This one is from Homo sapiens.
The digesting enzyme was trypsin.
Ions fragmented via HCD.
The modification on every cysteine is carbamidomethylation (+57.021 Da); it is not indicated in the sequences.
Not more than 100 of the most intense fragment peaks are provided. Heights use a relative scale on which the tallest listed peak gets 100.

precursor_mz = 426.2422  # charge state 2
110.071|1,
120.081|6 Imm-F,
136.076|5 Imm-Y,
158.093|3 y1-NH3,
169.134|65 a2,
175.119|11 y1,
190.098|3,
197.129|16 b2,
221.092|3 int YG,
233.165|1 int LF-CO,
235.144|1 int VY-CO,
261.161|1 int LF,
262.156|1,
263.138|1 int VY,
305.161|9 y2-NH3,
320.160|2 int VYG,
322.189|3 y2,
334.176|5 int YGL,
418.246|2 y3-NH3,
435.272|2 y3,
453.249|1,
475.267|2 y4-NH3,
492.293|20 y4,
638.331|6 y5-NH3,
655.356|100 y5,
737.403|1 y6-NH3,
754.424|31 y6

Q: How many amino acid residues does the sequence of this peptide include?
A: Residues: 7.

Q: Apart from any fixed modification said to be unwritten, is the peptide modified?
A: Negative.

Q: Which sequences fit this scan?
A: PVYGLFR (near certain, 99%)